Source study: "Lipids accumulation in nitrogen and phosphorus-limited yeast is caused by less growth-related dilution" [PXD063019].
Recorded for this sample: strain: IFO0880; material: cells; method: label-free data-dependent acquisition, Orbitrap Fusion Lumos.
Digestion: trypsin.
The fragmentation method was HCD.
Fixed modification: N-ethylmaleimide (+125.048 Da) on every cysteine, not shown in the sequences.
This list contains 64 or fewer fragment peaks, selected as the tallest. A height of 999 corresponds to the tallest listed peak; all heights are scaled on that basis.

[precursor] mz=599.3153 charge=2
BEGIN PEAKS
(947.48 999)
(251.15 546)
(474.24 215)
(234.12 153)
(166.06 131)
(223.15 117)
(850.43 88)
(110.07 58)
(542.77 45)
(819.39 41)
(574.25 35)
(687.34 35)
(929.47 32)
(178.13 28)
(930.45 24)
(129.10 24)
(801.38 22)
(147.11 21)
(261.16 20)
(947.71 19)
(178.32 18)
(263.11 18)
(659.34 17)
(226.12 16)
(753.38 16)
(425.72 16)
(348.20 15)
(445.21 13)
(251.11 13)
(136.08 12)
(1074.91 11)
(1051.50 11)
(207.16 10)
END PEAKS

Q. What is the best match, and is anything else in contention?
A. LHPPSYELNK [near certain, 99%]

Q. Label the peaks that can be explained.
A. 110.07 is imm. H | 129.10 is y1-H2O | 136.08 is imm. Y | 147.11 is y1 | 223.15 is a2 | 251.15 is b2 | 261.16 is y2 | 348.20 is b3 | 425.72 is y7++ | 445.21 is PPSY internal | 474.24 is y8++ | 542.77 is y9++ | 574.25 is PPSYE internal | 687.34 is PPSYEL internal | 753.38 is y6 | 850.43 is y7 | 929.47 is y8-H2O | 930.45 is y8-NH3 | 947.48 is y8

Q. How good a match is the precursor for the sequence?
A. theoretical_mz=599.3168; error=-2.4 ppm.

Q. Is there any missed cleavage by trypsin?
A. None present.

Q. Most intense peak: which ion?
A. The peak at m/z 947.48 is y8: the last 8 residues (PPSYELNK), charge 1+.

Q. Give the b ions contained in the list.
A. b2 and b3.